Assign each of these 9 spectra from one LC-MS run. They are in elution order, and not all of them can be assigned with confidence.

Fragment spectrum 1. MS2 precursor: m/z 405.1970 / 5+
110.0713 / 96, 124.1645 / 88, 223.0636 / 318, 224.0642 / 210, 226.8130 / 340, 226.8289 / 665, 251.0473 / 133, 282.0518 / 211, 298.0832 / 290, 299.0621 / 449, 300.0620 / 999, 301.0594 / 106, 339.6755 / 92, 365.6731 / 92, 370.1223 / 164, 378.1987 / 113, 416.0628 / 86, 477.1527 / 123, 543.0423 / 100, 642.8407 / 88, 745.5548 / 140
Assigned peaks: none
Top candidate: not identified

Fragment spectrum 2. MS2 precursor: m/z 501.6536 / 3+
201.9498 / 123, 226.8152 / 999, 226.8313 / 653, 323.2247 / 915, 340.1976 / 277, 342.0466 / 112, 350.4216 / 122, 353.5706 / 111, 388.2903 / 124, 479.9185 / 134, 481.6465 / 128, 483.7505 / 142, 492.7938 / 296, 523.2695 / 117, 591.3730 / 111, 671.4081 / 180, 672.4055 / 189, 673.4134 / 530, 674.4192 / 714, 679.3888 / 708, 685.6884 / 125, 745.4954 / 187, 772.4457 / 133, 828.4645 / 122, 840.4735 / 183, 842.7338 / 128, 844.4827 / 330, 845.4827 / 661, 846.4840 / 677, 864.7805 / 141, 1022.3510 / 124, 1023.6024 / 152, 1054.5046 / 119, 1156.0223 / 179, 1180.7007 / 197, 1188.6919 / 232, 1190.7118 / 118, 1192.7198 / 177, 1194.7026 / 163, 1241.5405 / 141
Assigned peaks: none
Top candidate: no confident match

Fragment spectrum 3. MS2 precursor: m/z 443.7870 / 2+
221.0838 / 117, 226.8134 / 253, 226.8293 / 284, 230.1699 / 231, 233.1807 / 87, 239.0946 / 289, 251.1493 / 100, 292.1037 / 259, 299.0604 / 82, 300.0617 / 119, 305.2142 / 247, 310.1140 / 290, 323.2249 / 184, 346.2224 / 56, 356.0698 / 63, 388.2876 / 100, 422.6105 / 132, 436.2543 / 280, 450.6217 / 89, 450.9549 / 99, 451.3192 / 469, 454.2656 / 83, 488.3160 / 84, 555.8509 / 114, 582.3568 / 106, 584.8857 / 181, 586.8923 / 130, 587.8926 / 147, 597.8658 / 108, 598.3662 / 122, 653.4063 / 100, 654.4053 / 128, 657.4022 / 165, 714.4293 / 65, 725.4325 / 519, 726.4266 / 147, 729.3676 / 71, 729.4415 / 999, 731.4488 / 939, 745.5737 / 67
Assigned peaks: none
Top candidate: unassigned

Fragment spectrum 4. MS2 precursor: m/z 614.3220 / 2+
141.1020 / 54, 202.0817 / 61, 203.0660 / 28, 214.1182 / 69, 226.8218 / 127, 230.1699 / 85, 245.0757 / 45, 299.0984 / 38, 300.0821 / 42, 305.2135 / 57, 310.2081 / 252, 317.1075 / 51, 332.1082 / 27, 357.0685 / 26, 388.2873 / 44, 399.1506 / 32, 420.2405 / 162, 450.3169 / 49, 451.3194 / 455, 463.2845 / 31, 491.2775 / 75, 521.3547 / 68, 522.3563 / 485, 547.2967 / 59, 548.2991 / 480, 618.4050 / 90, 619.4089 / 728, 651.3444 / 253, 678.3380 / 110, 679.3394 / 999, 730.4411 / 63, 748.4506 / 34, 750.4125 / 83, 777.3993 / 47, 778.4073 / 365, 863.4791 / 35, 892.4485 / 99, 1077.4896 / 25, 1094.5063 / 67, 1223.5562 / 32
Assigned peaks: none
Top candidate: unidentified

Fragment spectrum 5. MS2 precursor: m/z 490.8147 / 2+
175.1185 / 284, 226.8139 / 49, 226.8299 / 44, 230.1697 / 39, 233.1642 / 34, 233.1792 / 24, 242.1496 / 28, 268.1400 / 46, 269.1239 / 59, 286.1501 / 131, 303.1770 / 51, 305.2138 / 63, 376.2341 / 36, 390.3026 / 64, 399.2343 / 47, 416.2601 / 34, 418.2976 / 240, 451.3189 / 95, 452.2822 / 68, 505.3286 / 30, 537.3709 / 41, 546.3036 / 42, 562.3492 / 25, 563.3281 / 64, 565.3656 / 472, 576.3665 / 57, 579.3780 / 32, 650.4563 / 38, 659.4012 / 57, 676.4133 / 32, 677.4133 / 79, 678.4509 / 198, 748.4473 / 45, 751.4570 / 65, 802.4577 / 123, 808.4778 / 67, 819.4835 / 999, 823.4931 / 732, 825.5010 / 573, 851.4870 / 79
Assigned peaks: none
Top candidate: no reliable match

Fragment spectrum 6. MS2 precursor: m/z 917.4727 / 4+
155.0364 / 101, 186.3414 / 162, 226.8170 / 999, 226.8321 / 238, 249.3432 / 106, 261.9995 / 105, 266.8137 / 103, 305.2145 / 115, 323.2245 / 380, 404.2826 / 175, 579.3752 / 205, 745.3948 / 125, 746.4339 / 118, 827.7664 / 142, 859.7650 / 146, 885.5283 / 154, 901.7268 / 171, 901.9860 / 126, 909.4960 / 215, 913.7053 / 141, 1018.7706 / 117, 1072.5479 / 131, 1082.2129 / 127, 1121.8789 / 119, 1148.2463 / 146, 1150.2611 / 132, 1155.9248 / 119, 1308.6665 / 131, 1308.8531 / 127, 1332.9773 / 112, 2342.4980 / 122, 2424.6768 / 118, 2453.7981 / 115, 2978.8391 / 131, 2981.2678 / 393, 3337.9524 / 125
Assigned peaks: none
Top candidate: no confident match

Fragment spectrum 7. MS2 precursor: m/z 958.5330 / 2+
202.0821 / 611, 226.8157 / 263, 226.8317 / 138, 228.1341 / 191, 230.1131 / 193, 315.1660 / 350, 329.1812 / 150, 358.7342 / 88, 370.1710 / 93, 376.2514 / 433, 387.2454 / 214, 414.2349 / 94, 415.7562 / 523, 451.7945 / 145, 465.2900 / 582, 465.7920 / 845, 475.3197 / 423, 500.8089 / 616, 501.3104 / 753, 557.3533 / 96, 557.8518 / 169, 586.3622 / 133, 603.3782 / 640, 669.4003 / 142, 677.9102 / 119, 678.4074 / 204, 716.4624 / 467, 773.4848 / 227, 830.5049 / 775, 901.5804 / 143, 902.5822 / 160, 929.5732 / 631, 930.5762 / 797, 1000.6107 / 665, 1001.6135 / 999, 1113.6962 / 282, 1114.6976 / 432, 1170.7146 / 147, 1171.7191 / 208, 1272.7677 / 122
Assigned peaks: none
Top candidate: none found

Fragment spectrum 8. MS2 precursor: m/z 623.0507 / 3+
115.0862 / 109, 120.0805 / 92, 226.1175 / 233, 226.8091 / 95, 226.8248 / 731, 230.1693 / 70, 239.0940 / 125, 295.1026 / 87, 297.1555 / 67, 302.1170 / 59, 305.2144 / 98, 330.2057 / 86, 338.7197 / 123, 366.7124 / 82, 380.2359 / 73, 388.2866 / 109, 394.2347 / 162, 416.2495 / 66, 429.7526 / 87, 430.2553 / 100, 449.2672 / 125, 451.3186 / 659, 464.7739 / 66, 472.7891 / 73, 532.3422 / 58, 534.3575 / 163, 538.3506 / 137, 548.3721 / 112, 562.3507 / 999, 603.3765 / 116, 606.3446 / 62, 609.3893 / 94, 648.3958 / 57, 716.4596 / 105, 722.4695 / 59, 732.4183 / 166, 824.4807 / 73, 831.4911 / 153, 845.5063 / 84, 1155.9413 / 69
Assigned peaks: none
Top candidate: no confident match
A peptide near this m/z would explain some peaks: [+304.2071]-INALETVTIASK[+304.2071] (3+), giving y1 = 451.3186, b2 = 532.3422, y2 = 538.3506, b3 = 603.3765, y3 = 609.3893, b4 = 716.4596, y4 = 722.4695, b5 = 845.5063

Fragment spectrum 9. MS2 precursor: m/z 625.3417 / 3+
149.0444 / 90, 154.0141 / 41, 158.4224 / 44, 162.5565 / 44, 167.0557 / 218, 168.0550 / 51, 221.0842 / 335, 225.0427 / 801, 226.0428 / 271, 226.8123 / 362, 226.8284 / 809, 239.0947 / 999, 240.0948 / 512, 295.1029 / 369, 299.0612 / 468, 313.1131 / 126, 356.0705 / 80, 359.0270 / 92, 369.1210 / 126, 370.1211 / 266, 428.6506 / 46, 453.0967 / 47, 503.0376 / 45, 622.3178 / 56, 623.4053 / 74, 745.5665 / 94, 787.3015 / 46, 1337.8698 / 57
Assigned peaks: none
Top candidate: not identified

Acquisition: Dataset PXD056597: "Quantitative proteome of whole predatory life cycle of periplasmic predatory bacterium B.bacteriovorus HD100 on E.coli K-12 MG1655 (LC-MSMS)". Sampled organism(s): Bdellovibrio bacteriovorus HD100. Conditions of this sample: strain: HD100 and K-12 MG1655; material: cell pellet; genotype: wild type; medium: Ca/HEPES buffer. Protein cleavage by trypsin. The experiment used Orbitrap Fusion Lumos as its mass spectrometer.